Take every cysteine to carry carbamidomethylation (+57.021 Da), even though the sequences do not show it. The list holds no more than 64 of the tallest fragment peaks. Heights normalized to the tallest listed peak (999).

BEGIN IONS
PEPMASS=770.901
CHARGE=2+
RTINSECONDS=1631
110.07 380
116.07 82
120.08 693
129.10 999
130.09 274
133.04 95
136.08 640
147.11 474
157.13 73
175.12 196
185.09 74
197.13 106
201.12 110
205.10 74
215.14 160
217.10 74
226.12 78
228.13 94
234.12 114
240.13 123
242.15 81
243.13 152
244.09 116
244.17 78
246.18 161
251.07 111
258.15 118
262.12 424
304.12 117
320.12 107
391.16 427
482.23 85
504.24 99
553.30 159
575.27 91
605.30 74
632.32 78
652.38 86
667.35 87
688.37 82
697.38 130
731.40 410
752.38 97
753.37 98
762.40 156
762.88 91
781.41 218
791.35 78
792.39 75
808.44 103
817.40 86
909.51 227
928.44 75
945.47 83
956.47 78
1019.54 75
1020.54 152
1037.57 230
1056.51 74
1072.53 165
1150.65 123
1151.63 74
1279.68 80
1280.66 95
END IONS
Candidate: FNEIQKEVSGYVK [very strong]
Modified residues: none | Chemical formula: C70H109N17O22 | Explained intensity: 63% | Cleavages seen: 9 of 12 | Measured neutral mass: 1539.787 Da | Stretches of unproven order: E7-V8, S9-Y11
Fragment ions:
m/z 120.08: Imm-F
m/z 129.10: y(1)-H2O
m/z 130.09: y(1)-NH3
m/z 136.08: Imm-Y
m/z 147.11: y(1)
m/z 215.14: int(EI-CO)
m/z 234.12: a(2)
m/z 240.13: int(KE-H2O)
m/z 242.15: int(IQ)
m/z 243.13: int(EI)
m/z 244.09: int(NE)
m/z 246.18: y(2)
m/z 258.15: int(KE)
m/z 262.12: b(2)
m/z 391.16: b(3)
m/z 504.24: b(4)
m/z 553.30: y(5)
m/z 632.32: b(5)
m/z 688.37: y(12)-H2O^2
m/z 697.38: y(12)^2
m/z 762.40: parent-NH3^2
m/z 781.41: y(7)
m/z 909.51: y(8)
m/z 1019.54: y(9)-H2O
m/z 1020.54: y(9)-NH3
m/z 1037.57: y(9)
m/z 1150.65: y(10)
m/z 1279.68: y(11)

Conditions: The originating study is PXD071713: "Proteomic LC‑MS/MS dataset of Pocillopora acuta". Organism of origin: Pocillopora acuta. Sample details: material: whole larvae (pool of 10); time: planula larva. Proteins were digested with trypsin. The mass spectrometer used was Q Exactive HF, with HCD as the fragmentation method.